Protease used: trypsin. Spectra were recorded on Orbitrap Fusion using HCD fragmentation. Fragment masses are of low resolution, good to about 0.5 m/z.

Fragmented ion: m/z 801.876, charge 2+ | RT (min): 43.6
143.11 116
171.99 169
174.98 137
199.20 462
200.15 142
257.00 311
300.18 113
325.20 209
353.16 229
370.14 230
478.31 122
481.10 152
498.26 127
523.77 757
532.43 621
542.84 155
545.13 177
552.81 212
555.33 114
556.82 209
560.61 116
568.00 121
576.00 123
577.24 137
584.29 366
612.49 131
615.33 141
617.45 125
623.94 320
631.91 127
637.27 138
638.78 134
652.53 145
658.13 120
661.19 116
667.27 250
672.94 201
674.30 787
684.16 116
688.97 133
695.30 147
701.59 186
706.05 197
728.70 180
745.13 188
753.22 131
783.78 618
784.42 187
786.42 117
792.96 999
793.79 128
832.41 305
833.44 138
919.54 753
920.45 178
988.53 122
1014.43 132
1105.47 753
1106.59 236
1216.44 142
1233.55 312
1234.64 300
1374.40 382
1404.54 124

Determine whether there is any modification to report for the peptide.
Yes, it carries carbamidomethylation on C12.

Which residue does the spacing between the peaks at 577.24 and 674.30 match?
The peaks are 97.06 apart, matching proline (P) with residue mass 97.05.

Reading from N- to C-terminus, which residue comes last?
It is arginine (R).

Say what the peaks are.
174.98 -> y1 +R, 577.24 -> y5, 674.30 -> y6 +P, 745.13 -> y7 +A, 832.41 -> y8 +S, 919.54 -> y9 +S, 1105.47 -> y10 +W, 1233.55 -> y11 +Q, 617.45 -> y11++, 257.00 -> b3 +QAG, 370.14 -> b4 +I, 498.26 -> b5 +Q, 684.16 -> b6 +W, 1216.44 -> y11-NH3, 353.16 -> b4-NH3, 481.10 -> b5-NH3, 667.27 -> b6-NH3, 753.22 -> b7-H2O, 171.99 -> a2, 792.96 -> parent-H2O++, 833.44 -> y8 isotope, 920.45 -> y9 isotope, 1106.59 -> y10 isotope, 1234.64 -> y11 isotope

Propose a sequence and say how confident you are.
QAGIQWSSAPGC[Carbamidomethyl]NAR
Conf.: near certain, 99%
Competing matches: nothing close

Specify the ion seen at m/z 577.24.
m/z 577.24 = y5; the last 5 residues (GCNAR), charge 1+.

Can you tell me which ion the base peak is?
At m/z 792.96 the ion is parent-H2O++, which denotes the whole peptide after loss of water.

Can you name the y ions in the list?
y1, y5, y6, y7, y8, y9, y10 and y11.